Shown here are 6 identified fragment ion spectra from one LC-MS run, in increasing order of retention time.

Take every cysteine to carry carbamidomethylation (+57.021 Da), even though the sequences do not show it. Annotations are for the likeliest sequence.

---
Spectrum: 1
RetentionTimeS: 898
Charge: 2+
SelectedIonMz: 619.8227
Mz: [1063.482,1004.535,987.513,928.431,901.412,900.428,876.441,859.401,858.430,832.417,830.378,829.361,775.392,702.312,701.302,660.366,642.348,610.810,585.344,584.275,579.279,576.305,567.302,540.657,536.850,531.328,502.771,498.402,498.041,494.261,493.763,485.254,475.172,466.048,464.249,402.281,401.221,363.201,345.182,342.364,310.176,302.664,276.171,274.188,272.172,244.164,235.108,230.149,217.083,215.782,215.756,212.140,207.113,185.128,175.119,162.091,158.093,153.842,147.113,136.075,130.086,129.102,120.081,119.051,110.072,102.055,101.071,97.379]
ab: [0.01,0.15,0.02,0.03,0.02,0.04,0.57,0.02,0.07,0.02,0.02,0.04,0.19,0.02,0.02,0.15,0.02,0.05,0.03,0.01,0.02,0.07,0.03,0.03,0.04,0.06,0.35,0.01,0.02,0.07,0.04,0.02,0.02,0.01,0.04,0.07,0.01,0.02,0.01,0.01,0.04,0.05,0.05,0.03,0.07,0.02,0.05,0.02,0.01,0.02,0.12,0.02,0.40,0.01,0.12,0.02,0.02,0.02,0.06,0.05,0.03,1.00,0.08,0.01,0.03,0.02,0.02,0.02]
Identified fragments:
* 175.119 = y1
* 274.188 = y2
* 402.281 = y3
* 531.328 = y4
* 660.366 = y5
* 775.392 = y6
* 876.441 = y7
* 1004.535 = y8
* 502.771 = y8²⁺
* 576.305 = y9²⁺
* 235.108 = b2
* 363.201 = b3
* 464.249 = b4
* 579.279 = b5
* 158.093 = y1-NH3
* 858.430 = y7-H2O
* 987.513 = y8-NH3
* 493.763 = y8-H2O²⁺
* 494.261 = y8-NH3²⁺
* 567.302 = y9-H2O²⁺
* 207.113 = a2
* 610.810 = prec-H2O²⁺
* 212.140 = KT-H2O internal
* 217.083 = TD internal
* 230.149 = KT internal
* 276.171 = FK internal
* 102.055 = immonium E
* 120.081 = immonium F
Peptide: SFKTDEEKVR
Reliability: 0.99
Mass error: +0.5 ppm | Source protein: Ubiquitin protein ligase BRE1 (EmuJ_000836300, A0A068YBV6) | Taxon: Echinococcus multilocularis | Residues the ladder does not order: none

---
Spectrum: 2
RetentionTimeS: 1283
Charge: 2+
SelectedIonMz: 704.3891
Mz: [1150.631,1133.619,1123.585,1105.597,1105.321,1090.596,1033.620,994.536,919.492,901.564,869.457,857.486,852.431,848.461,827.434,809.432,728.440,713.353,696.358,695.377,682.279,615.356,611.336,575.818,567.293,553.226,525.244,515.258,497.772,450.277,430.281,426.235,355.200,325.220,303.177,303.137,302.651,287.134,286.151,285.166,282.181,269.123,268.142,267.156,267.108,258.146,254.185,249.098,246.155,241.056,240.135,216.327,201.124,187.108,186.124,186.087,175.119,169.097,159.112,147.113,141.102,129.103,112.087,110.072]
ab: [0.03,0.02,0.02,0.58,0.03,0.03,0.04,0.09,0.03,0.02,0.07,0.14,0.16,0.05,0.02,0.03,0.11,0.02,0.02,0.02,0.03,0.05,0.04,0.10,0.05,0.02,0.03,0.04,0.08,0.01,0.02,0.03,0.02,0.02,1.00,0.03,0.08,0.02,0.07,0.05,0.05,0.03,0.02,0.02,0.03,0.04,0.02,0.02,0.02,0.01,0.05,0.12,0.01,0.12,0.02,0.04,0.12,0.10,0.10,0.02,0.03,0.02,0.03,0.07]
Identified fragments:
* 175.119 = y1
* 303.177 = y2
* 515.258 = y4
* 869.457 = y7
* 1150.631 = y10
* 575.818 = y10²⁺
* 611.336 = y11²⁺
* 187.108 = b2
* 258.146 = b3
* 355.200 = b4
* 426.235 = b5
* 1105.597 = b11
* 285.166 = y2-H2O
* 286.151 = y2-NH3
* 852.431 = y7-NH3
* 1133.619 = y10-NH3
* 169.097 = b2-H2O
* 240.135 = b3-H2O
* 159.112 = a2
* 695.377 = prec-H2O²⁺
* 282.181 = PAI internal
* 112.087 = immonium R-NH3
Peptide: SVAPAIPTRPDQR
Reliability: 0.99
Mass error: +0.5 ppm | Source protein: Adenylyl cyclase-associated protein (EmuJ_000897100, A0A068YG57) | Taxon: Echinococcus multilocularis | Residues the ladder does not order: S1-V2, P7-R9, P10-D11
Probably co-isolated: ANTEHELNAALAR (2+), giving b2 186.087, y2 246.155, b3 287.134, y6 615.356, b6 682.279, y7 728.440, y8 857.486, y9 994.536, y10 1123.585

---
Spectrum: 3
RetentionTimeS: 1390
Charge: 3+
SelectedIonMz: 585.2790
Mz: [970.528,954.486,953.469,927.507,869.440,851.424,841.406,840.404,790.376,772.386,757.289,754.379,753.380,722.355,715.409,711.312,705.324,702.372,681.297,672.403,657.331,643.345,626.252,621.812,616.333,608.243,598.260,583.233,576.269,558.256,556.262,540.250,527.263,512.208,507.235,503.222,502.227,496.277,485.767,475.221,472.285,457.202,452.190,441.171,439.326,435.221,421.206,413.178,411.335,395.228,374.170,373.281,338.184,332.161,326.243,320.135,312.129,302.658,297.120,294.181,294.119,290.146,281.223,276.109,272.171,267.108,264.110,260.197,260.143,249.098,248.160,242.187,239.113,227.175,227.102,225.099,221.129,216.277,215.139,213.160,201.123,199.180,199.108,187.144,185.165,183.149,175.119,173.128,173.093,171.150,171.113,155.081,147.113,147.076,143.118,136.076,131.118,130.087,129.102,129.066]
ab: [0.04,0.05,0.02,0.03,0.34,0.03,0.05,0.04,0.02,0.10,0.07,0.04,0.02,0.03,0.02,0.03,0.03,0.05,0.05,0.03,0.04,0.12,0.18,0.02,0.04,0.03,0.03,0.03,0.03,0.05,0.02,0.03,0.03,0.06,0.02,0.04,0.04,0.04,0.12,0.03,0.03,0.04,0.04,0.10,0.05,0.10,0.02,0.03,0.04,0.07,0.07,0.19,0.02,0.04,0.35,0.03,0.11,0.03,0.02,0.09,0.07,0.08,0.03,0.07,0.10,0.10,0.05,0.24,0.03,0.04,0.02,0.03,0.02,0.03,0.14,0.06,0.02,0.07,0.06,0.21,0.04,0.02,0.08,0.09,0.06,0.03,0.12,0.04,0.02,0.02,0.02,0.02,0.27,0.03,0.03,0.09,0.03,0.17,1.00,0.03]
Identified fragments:
* 147.113 = y1
* 294.181 = y2
* 395.228 = y3
* 496.277 = y4
* 643.345 = y5
* 772.386 = y6
* 869.440 = y7
* 435.221 = y7²⁺
* 621.812 = y11²⁺
* 657.331 = y12²⁺
* 790.376 = y14²⁺
* 312.129 = b3
* 441.171 = b4
* 512.208 = b5
* 626.252 = b7
* 757.289 = b8
* 129.102 = y1-H2O
* 130.087 = y1-NH3
* 754.379 = y6-H2O
* 851.424 = y7-H2O
* 294.119 = b3-H2O
* 276.109 = b6-H2O²⁺
* 608.243 = b7-H2O
* 147.076 = a2
* 413.178 = a4
* 598.260 = a7
* 374.170 = PEF internal
* 475.221 = PEFT internal
* 576.269 = PEFTT internal
Peptide: SSHEAGGMKPEFTTFK
Reliability: 0.99
Mass error: +0.6 ppm | Source protein: protein-serine/threonine phosphatase (EmuJ_001102500, A0A068YJ16) | Taxon: Echinococcus multilocularis | Residues the ladder does not order: none

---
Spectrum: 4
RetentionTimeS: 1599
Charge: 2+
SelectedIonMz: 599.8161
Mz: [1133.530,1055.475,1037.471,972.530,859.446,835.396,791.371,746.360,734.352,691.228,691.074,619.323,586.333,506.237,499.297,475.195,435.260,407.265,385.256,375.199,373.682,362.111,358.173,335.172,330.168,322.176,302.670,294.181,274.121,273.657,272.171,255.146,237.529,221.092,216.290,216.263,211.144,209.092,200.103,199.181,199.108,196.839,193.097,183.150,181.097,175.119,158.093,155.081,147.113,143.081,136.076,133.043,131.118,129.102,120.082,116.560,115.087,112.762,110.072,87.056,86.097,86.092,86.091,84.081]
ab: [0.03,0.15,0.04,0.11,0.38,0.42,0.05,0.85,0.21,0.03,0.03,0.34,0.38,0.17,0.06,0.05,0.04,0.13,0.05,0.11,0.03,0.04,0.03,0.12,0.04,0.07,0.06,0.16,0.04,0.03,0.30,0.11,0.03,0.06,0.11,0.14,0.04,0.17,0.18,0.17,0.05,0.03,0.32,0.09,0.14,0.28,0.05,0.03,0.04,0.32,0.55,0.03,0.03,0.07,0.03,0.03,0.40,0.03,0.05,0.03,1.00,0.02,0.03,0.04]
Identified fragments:
* 175.119 = y1
* 272.171 = y2
* 385.256 = y3
* 499.297 = y4
* 586.333 = y5
* 746.360 = y6
* 373.682 = y6²⁺
* 859.446 = y7
* 972.530 = y8
* 158.093 = y1-NH3
* 255.146 = y2-NH3
* 209.092 = b2-H2O
* 322.176 = b3-H2O
* 435.260 = b4-H2O
* 199.108 = a2
* 183.150 = PI-CO internal
* 211.144 = PI internal
* 274.121 = IC internal
* 362.111 = CSN internal
* 475.195 = ICSN internal
* 86.097 = immonium L/I
* 87.056 = immonium N
* 133.043 = immonium C(cam)
Peptide: EPIICSNIPR
Reliability: 0.99
Mass error: +0.0 ppm | Residues the ladder does not order: E1-P2

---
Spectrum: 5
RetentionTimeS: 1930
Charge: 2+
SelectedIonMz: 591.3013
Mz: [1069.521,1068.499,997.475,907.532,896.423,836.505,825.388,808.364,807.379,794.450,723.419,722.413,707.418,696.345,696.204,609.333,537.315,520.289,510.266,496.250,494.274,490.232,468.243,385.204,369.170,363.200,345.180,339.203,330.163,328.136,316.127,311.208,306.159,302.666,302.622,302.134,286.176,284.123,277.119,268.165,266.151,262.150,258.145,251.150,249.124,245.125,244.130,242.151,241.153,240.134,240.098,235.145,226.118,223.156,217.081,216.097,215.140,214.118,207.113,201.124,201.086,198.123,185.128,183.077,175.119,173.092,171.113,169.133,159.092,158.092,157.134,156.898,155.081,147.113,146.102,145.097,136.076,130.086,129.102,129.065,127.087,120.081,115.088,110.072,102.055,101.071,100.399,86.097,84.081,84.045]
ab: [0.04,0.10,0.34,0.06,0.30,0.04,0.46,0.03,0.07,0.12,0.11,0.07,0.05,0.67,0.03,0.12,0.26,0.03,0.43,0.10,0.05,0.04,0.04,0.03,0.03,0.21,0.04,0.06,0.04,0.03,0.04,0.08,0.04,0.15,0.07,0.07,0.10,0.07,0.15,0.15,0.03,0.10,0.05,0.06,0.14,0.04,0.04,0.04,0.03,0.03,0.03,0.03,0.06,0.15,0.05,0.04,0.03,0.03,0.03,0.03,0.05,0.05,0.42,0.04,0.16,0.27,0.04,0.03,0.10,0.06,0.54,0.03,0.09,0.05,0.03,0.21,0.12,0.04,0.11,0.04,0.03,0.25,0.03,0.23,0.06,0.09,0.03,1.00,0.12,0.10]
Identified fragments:
* 175.119 = y1
* 262.150 = y2
* 363.200 = y3
* 510.266 = y4
* 696.345 = y5
* 825.388 = y6
* 896.423 = y7
* 997.475 = y8
* 185.128 = b2
* 286.176 = b3
* 158.092 = y1-NH3
* 245.125 = y2-NH3
* 807.379 = y6-H2O
* 808.364 = y6-NH3
* 490.232 = y8-H2O²⁺
* 268.165 = b3-H2O
* 339.203 = b4-H2O
* 468.243 = b5-H2O
* 157.134 = a2
* 145.097 = AT-CO internal
* 155.081 = AT-H2O internal
* 173.092 = AT internal
* 183.077 = AE-H2O internal
* 201.086 = AE internal
* 226.118 = ATA-H2O internal
* 244.130 = ATA internal
* 249.124 = FT internal
* 284.123 = TAE-H2O internal
* 302.134 = TAE internal
* 316.127 = EW internal
* 84.045 = immonium E-H2O
* 86.097 = immonium L/I
* 102.055 = immonium E
* 120.081 = immonium F
* 159.092 = immonium W
* 146.102 = AT-CO internal 13C
Peptide: LATAEWFTSR
Reliability: 0.99
Mass error: +0.3 ppm | Source protein: Serine:threonine protein phosphatase 2A 65 kDa (A0A068Y1G7) | Taxon: Echinococcus multilocularis | Residues the ladder does not order: L1-A2
Probably co-isolated: GASELLIYASR (2+), giving b2 129.065, b3 216.097, y4 496.250, y5 609.333, y6 722.413

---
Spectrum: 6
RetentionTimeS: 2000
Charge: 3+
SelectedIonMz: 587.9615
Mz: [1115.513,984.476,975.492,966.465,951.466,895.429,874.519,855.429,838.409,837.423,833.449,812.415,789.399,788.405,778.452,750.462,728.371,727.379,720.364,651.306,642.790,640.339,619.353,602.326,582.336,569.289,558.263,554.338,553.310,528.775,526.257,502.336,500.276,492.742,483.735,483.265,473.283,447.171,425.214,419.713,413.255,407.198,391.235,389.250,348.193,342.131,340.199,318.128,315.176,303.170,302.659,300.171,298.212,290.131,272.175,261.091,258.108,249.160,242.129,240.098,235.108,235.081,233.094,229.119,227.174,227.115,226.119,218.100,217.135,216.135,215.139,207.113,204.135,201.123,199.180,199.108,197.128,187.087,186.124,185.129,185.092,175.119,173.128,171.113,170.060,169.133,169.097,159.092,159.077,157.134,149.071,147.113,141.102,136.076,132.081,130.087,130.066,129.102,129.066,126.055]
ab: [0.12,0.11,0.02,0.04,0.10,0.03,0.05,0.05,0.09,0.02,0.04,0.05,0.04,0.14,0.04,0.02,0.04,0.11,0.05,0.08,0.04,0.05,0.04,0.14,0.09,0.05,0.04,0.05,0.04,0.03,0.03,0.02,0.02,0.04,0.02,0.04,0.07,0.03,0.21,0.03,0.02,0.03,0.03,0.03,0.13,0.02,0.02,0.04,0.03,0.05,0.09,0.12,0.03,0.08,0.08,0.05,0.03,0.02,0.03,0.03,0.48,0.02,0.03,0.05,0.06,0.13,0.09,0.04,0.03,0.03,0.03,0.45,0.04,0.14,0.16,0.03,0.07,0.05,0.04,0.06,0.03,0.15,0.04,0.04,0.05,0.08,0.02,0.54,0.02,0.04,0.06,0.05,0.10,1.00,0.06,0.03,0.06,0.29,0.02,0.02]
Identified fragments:
* 227.115 = y2
* 425.214 = y4
* 553.310 = y5
* 640.339 = y6
* 727.379 = y7
* 855.429 = y8
* 984.476 = y9
* 492.742 = y9²⁺
* 1115.513 = y10
* 558.263 = y10²⁺
* 651.306 = y11²⁺
* 235.108 = b2
* 348.193 = b3
* 407.198 = y4-H2O
* 837.423 = y8-H2O
* 838.409 = y8-NH3
* 419.713 = y8-NH3²⁺
* 966.465 = y9-H2O
* 483.735 = y9-H2O²⁺
* 642.790 = y11-NH3²⁺
* 207.113 = a2
* 157.134 = AL-CO internal
* 171.113 = PT-CO internal
* 185.129 = AL internal
* 199.108 = PT internal
* 199.180 = LL-CO internal
* 216.135 = SK internal
* 227.174 = LL internal
* 233.094 = ME-CO internal
* 240.098 = EQ-H2O internal
* 258.108 = EQ internal
* 261.091 = ME internal
* 272.175 = LW-CO internal
* 290.131 = WM-CO internal
* 298.212 = ALL internal
* 300.171 = LW internal
* 318.128 = WM internal
* 413.255 = LLW internal
* 447.171 = WME internal
* 136.076 = immonium Y
* 159.092 = immonium W
Peptide: YALLWMEQSSKPTHA
Reliability: 0.99
Mass error: +4.0 ppm | Residues the ladder does not order: Y1-A2, P12-T13, H14-A15

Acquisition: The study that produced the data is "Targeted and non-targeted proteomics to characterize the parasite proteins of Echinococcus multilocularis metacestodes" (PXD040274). Origin (species): Echinococcus multilocularis. The study characterises the proteome of in vitro grown Echinococcus multilocularis metacestodes, comparing vesicle tissue, vesicle fluid and conditioned culture medium, plus vesicle fluid from infected mice, and uses targeted proteomics to follow uptake of HA-tagged antigen B subunits. Experimental condition: material: metacestode vesicle tissue; method: nanoLC C18, Q Exactive, data-dependent label-free. Digested with trypsin. Fragmented using HCD.